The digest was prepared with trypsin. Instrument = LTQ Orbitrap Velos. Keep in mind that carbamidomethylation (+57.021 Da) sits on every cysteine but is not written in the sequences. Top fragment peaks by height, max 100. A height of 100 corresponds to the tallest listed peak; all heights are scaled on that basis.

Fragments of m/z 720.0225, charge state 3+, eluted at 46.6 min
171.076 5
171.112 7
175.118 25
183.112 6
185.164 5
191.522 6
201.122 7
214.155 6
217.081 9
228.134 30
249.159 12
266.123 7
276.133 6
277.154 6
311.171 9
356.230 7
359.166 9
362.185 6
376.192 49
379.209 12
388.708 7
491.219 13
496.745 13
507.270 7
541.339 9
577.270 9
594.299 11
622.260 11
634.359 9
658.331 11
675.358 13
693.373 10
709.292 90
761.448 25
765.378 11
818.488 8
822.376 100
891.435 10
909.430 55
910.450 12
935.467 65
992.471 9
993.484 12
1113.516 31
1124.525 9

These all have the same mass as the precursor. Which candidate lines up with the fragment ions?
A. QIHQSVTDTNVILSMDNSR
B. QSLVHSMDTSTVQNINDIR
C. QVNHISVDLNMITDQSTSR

Option A: QIHQSVTDTNVILSMDNSR.

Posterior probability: 99%
Fragment ions: y1 at 175.118 | internal VT-H2O at 183.112 | internal VT at 201.122 | a2 at 214.155 | internal TD at 217.081 | internal HQ at 266.123 | y3-NH3 at 359.166 | b3-NH3 at 362.185 | y3 at 376.192 | b3 at 379.209 | b7-H2O 2+ at 388.708 | y4 at 491.219 | b9-H2O 2+ at 496.745 | b4 at 507.270 | b5-NH3 at 577.270 | b5 at 594.299 | y5 at 622.260 | b6-H2O at 675.358 | b6 at 693.373 | y6 at 709.292 | y7 at 822.376 | b8-H2O at 891.435 | b8 at 909.430 | y8 at 935.467 | b18 2+ at 992.471 | b10 at 1124.525